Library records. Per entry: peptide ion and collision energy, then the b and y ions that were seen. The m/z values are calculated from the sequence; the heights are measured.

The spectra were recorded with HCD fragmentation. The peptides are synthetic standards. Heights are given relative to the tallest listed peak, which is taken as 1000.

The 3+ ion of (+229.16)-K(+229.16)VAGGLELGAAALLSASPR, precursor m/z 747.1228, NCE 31
```text
492.8340 ... 222 = b6^2
517.2729 ... 333 = y5
557.3552 ... 1000 = b7^2
613.8973 ... 778 = b8^2
630.3569 ... 333 = y6
642.4080 ... 556 = b9^2
677.9266 ... 778 = b10^2
713.4451 ... 667 = b11^2
743.4410 ... 333 = y7
748.9637 ... 667 = b12^2
805.5057 ... 333 = b13^2
814.4781 ... 333 = y8
862.0477 ... 111 = b14^2
885.5153 ... 333 = y9
956.5524 ... 222 = y10
1013.5738 ... 667 = y11
1126.6578 ... 222 = y12
```

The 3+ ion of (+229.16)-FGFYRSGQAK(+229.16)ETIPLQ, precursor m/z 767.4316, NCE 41
```text
147.0764 ... 1000 = y1
260.1605 ... 520 = y2
357.2133 ... 420 = y3
377.2386 ... 180 = b1
434.2601 ... 150 = b2
450.7501 ... 100 = b5^2
470.2973 ... 30 = y4
581.3285 ... 320 = b3
586.8062 ... 50 = b8^2
622.3247 ... 30 = b9^2
744.3918 ... 160 = b4
800.9537 ... 140 = b10^2
865.4749 ... 410 = b11^2
900.4929 ... 50 = b5
915.9988 ... 380 = b12^2
972.5408 ... 120 = b13^2
1044.5464 ... 50 = b7
1243.6421 ... 50 = b9
```

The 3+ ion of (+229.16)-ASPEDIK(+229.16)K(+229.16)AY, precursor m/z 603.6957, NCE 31
```text
182.0812 ... 40 = y1
301.2073 ... 140 = b1
388.2393 ... 160 = b2
484.3207 ... 30 = y4^2
540.8627 ... 1000 = y5^2
598.3762 ... 220 = y6^2
600.3555 ... 70 = b7^2
610.3762 ... 80 = y3
614.3347 ... 80 = b4
662.8975 ... 20 = y7^2
711.4238 ... 300 = y8^2
729.3616 ... 570 = b5
754.9399 ... 230 = y9^2
967.6341 ... 30 = y4
1421.8405 ... 20 = y8
```

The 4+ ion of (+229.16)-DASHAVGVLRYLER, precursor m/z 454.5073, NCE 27
```text
175.1190 ... 107 = y1
320.6662 ... 720 = b4^2
345.1971 ... 80 = b1
356.1848 ... 400 = b5^2
405.7190 ... 80 = b6^2
412.5735 ... 27 = b10^3
416.2343 ... 67 = b2
417.2456 ... 40 = y3
425.2507 ... 13 = y6^2
434.2297 ... 67 = b7^2
438.2543 ... 200 = y11^3
466.9279 ... 13 = b11^3
467.2650 ... 27 = y12^3
474.7849 ... 27 = y7^2
483.7639 ... 40 = b8^2
490.9440 ... 93 = y13^3
503.2956 ... 613 = y8^2
547.6368 ... 40 = b13^3
552.8298 ... 827 = y9^2
580.3090 ... 40 = y4
588.3484 ... 1000 = y10^2
640.3252 ... 27 = b4
656.8779 ... 40 = y11^2
```

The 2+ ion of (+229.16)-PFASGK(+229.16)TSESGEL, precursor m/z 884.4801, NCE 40
```text
327.2230 ... 100 = b1
474.2914 ... 1000 = b2
523.8236 ... 240 = b6^2
545.3285 ... 790 = b3
574.3474 ... 130 = b7^2
617.8635 ... 150 = b8^2
632.3605 ... 360 = b4
682.3847 ... 320 = b9^2
689.3820 ... 180 = b5
725.9008 ... 150 = b10^2
754.4115 ... 150 = b11^2
818.9328 ... 150 = b12^2
1079.5781 ... 120 = y8
1136.5996 ... 270 = y9
1223.6317 ... 200 = y10
1294.6688 ... 200 = y11
1441.7372 ... 60 = y12
```

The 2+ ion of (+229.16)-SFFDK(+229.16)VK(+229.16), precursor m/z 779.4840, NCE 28
```text
317.2022 ... 250 = b1
376.2757 ... 500 = y1
464.2707 ... 183 = b2
474.3181 ... 83 = y4^2
475.3441 ... 250 = y2
542.3156 ... 83 = b5^2
547.8524 ... 67 = y5^2
591.8498 ... 183 = b6^2
611.3391 ... 133 = b3
621.3865 ... 200 = y6^2
726.3660 ... 1000 = b4
832.6021 ... 800 = y3
947.6290 ... 133 = y4
1083.6239 ... 100 = b5
1094.6974 ... 100 = y5
1182.6923 ... 167 = b6
1241.7659 ... 83 = y6
```

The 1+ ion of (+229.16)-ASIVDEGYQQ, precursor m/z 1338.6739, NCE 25
```text
275.1350 ... 40 = y2
301.2073 ... 110 = b1
388.2393 ... 140 = b2
438.1983 ... 20 = y3
495.2198 ... 20 = y4
501.3234 ... 300 = b3
600.3918 ... 540 = b4
624.2624 ... 10 = y5
715.4188 ... 1000 = b5
739.2893 ... 20 = y6
838.3577 ... 40 = y7
844.4614 ... 580 = b6
901.4828 ... 340 = b7
1038.4739 ... 40 = y9
1064.5461 ... 580 = b8
1192.6047 ... 720 = b9
```

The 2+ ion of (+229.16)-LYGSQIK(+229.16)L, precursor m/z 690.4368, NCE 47
```text
343.2543 ... 1000 = b1
489.3598 ... 450 = y2
506.3176 ... 310 = b2
563.3391 ... 250 = b3
602.4438 ... 150 = y3
650.3711 ... 270 = b4
730.5024 ... 30 = y4
778.4297 ... 380 = b5
817.5345 ... 30 = y5
874.5559 ... 70 = y6
891.5137 ... 70 = b6
1037.6193 ... 60 = y7
```

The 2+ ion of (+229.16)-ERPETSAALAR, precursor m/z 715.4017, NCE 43
```text
175.1190 ... 1000 = y1
246.1561 ... 100 = y2
359.2128 ... 180 = b1
430.2773 ... 30 = y4
465.2481 ... 110 = b6^2
500.7667 ... 310 = b7^2
515.3139 ... 210 = b2
536.2989 ... 560 = y10^2
588.3464 ... 60 = y6
592.8273 ... 190 = b9^2
628.3458 ... 120 = b10^2
689.3940 ... 200 = y7
741.4092 ... 90 = b4
818.4366 ... 40 = y8
915.4894 ... 490 = y9
929.4890 ... 30 = b6
1000.5261 ... 110 = b7
1071.5632 ... 220 = b8
1184.6472 ... 100 = b9
1255.6843 ... 160 = b10
```

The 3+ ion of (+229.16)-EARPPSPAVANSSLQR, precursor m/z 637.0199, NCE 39
```text
175.1190 ... 1000 = y1
293.6791 ... 135 = b3^2
303.1775 ... 135 = y2
342.2055 ... 42 = b4^2
359.2128 ... 198 = b1
430.2499 ... 115 = b2
434.2479 ... 156 = b6^2
503.2936 ... 188 = y4
518.2928 ... 229 = b8^2
521.7856 ... 73 = y10^2
567.8271 ... 292 = b9^2
586.3510 ... 115 = b3
590.3256 ... 167 = y5
603.3456 ... 271 = b10^2
660.3671 ... 344 = b11^2
662.3544 ... 208 = y13^2
703.8831 ... 167 = b12^2
704.3686 ... 510 = y6
747.3991 ... 312 = b13^2
775.4057 ... 438 = y7
775.9235 ... 198 = y15^2
803.9412 ... 156 = b14^2
867.9705 ... 135 = b15^2
874.4741 ... 229 = y8
945.5112 ... 156 = y9
1042.5640 ... 312 = y10
1129.5961 ... 73 = y11
1226.6488 ... 52 = y12
1323.7015 ... 125 = y13
```

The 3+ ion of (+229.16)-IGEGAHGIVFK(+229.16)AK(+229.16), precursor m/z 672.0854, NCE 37
```text
343.2543 ... 370 = b1
376.2757 ... 480 = y1
397.7216 ... 460 = b6^2
400.2757 ... 110 = b2
402.7890 ... 100 = y3^2
426.2323 ... 1000 = b7^2
447.3128 ... 520 = y2
476.3232 ... 260 = y4^2
482.7743 ... 270 = b8^2
525.8574 ... 270 = y5^2
529.3184 ... 310 = b3
532.3085 ... 100 = b9^2
582.3995 ... 100 = y6^2
586.3398 ... 250 = b4
605.8427 ... 20 = b10^2
610.9102 ... 410 = y7^2
657.3769 ... 680 = b5
679.4396 ... 380 = y8^2
714.9582 ... 70 = y9^2
743.4689 ... 240 = y10^2
784.4717 ... 250 = b11^2
794.4358 ... 220 = b6
804.5707 ... 230 = y3
807.9902 ... 60 = y11^2
819.9902 ... 110 = b12^2
836.5010 ... 440 = y12^2
851.4573 ... 270 = b7
951.6392 ... 410 = y4
964.5413 ... 180 = b8
1050.7075 ... 320 = y5
1163.7916 ... 80 = y6
1210.6782 ... 70 = b10
1220.8131 ... 210 = y7
1357.8721 ... 30 = y8
```

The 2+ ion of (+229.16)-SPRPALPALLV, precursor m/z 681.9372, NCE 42
```text
118.0863 ... 30 = y1
231.1703 ... 190 = y2
317.2022 ... 150 = b1
369.7266 ... 100 = b5^2
426.2687 ... 150 = b6^2
474.7950 ... 430 = b7^2
510.3136 ... 1000 = b8^2
512.3442 ... 40 = y5
566.8557 ... 560 = b9^2
570.3561 ... 80 = b3
623.3976 ... 100 = b10^2
667.4089 ... 20 = b4
738.4460 ... 40 = b5
851.5300 ... 90 = b6
948.5828 ... 50 = b7
1019.6199 ... 310 = b8
1046.6721 ... 60 = y10
1132.7040 ... 130 = b9
```

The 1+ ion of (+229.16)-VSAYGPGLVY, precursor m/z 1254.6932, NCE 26
```text
329.2386 ... 110 = b1
416.2707 ... 80 = b2
487.3078 ... 250 = b3
548.3079 ... 90 = y5
605.3293 ... 70 = y6
650.3711 ... 680 = b4
707.3926 ... 580 = b5
768.3926 ... 80 = y7
804.4453 ... 20 = b6
839.4298 ... 20 = y8
861.4668 ... 160 = b7
926.4618 ... 40 = y9
974.5508 ... 740 = b8
1073.6193 ... 1000 = b9
```